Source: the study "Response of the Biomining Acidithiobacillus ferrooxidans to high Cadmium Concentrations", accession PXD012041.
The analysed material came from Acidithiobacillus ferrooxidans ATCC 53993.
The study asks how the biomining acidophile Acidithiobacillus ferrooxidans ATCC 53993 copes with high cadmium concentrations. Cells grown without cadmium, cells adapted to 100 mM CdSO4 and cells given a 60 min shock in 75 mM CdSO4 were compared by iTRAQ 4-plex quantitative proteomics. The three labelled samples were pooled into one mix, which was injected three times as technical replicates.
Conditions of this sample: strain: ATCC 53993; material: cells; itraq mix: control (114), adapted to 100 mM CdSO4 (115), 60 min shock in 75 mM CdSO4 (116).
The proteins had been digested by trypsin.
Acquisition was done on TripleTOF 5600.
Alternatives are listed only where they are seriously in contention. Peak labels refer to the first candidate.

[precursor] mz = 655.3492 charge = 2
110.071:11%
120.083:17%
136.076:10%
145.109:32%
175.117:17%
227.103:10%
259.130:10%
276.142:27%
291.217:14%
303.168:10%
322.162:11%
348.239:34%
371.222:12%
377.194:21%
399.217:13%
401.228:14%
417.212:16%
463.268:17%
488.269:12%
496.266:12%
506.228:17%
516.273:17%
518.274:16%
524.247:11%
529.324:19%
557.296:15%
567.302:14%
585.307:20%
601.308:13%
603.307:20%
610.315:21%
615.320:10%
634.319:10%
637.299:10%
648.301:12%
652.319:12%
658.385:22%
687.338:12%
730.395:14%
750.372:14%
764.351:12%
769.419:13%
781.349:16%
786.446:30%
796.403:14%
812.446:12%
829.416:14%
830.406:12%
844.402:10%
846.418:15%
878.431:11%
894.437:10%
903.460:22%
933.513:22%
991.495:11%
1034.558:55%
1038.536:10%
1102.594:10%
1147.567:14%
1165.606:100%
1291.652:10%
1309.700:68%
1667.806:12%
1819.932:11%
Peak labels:
- y1, 175.117
- y5, 658.385
- y6, 786.446
- y7, 933.513
- y8, 1034.558
- b2, 377.194
- b4, 652.319
- b5, 781.349
- b6, 894.437
- y6-NH3, 769.419
- b4-H2O, 634.319
- a3, 496.266
- p, 1309.700
- Imm-F, 120.083
- whole tag, 145.109
Best hit: (itraq4)-MTFQEIIQR
Estimated confidence: almost certain
PTMs: an iTRAQ 4-plex tag on the N-terminus | Formula: C55[13C]3H96N15[15N]O16S | Precursor mass error: -10.9 ppm | Matched intensity: 32% | Cleavages seen: 7 of 8 | Source protein: Glycine--tRNA ligase alpha subunit (glyQ, B7J7P7) | Position in protein: 1-9 | Neutral mass: 1308.684 Da | Residues the ladder does not order: I7-Q8